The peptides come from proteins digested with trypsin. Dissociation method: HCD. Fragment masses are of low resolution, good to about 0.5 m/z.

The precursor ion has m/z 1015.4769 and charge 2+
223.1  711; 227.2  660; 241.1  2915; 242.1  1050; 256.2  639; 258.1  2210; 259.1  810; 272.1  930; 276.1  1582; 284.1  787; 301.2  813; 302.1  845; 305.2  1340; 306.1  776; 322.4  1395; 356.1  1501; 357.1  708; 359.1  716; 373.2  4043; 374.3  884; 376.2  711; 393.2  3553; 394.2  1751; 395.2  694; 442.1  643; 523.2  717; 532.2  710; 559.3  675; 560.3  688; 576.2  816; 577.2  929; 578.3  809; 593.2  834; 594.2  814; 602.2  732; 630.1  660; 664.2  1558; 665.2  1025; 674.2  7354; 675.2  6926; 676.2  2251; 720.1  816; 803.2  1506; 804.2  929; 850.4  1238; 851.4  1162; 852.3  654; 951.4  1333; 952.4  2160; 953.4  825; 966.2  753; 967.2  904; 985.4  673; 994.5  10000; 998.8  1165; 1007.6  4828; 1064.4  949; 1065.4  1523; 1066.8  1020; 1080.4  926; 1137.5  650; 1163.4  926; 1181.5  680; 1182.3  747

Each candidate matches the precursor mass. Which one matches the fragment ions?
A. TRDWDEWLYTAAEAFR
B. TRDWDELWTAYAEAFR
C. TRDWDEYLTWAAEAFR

C

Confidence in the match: 99%
Matched peaks:
- y3, 393.2
- y5, 593.2
- y6, 664.2
- y7, 850.4
- y8, 951.4
- y9, 1064.4
- b2, 258.1
- b3, 373.2
- b4, 559.3
- b5, 674.2
- b6, 803.2
- b7, 966.2
- y2-NH3, 305.2
- y3-NH3, 376.2
- y5-NH3, 576.2
- b2-NH3, 241.1
- b3-NH3, 356.1
- b9-NH3, 1163.4
- b3 isotope, 374.3
- b6 isotope, 804.2